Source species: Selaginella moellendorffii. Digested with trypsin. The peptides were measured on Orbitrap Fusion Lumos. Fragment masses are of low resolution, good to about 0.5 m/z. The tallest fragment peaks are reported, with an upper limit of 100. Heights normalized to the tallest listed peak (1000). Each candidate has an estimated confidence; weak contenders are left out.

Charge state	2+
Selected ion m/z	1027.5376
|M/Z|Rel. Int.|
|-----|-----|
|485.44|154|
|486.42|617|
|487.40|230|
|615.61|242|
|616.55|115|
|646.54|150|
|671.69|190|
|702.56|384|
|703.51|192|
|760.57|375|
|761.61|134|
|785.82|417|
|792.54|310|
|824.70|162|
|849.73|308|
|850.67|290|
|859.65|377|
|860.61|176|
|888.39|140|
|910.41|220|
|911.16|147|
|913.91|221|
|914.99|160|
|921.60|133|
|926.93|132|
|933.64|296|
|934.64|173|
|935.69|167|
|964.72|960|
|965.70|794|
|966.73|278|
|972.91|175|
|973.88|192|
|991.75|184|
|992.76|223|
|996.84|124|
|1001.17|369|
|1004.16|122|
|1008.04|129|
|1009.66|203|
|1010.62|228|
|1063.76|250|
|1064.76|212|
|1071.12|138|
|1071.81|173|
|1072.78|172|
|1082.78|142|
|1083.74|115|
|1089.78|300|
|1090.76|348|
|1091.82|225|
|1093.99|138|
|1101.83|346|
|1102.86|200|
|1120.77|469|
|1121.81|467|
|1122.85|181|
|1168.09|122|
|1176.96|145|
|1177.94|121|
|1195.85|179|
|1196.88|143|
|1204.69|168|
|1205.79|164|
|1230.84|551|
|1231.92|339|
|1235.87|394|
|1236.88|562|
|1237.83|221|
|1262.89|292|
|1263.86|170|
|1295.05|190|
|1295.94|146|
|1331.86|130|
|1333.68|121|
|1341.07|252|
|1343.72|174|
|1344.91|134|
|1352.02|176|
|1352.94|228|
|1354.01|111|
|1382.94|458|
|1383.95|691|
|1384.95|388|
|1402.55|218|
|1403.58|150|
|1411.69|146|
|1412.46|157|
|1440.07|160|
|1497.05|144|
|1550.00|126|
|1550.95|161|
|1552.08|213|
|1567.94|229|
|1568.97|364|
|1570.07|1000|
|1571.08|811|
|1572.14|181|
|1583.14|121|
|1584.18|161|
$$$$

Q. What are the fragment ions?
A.
y6	646.54
y7 +N	760.57
y8 +V	859.65
y10 +EI	1101.83
y11 +E	1230.84
y14 +PEI	1570.07
y14^2+	785.82
b4	485.44
b7 +PEI	824.70
b9 +EE	1082.78
b10 +I	1195.85
y7 isotope	761.61
y8 isotope	860.61
y10 isotope	1102.86
b10 isotope	1196.88
y11 isotope	1231.92
y14 isotope	1571.08

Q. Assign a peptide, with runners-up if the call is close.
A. LLEEPEIEEIVNGIEAEK - fairly confident, 90%

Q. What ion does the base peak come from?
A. That's y14 at m/z 1570.07, in other words the last 14 residues (PEIEEIVNGIEAEK), charge 1+.